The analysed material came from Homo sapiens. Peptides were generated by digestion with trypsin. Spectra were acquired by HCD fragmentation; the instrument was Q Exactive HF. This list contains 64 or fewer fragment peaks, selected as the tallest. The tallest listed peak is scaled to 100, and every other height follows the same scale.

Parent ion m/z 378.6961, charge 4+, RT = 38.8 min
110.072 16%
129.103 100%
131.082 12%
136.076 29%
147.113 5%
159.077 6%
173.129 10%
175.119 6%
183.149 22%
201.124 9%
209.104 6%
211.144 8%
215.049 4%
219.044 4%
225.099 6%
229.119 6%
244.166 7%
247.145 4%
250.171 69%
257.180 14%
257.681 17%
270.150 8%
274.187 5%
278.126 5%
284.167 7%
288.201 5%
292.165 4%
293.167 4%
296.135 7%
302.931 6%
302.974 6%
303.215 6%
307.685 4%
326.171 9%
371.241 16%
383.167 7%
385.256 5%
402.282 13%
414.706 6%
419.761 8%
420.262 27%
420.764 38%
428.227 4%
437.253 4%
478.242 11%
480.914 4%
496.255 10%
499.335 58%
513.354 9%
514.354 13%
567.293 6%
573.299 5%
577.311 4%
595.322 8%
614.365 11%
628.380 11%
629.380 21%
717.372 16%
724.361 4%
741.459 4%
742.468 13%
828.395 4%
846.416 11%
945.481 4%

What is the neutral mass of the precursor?
That works out to 1510.755 Da: (m/z − 1.00728) × 4.

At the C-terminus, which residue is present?
Lysine, i.e. K.

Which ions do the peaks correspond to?
y1 +K (147.113), y2 +R (303.215), y3 +V (402.282), y4 +P (499.335), y4++ (250.171), y5 +D (614.365), y5++ (307.685), y6 +C (717.372), y7 +E (846.416), y8 +V (945.481), y10++ +SI (573.299), y11+++ +H (428.227), y13+++ +SA (480.914), b2 +AS (159.077), b6 (567.293), y1-H2O (129.103), y3-NH3 (385.256), y7-H2O++ (414.706), a2 (131.082), int(SAH-H2O) (278.126), int(SAH) (296.135), int(SAHS) (383.167), int(HSIV) (437.253), H immonium (110.072)

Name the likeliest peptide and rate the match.
ASAHSIVECDPVRK (0.99)

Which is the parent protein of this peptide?
Kinesin-like protein KIF11 (KIF11, P52732), residues 35 to 48.

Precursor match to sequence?
The error is -0.6 ppm relative to the theoretical m/z of 378.6963.

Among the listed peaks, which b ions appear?
b2 and b6.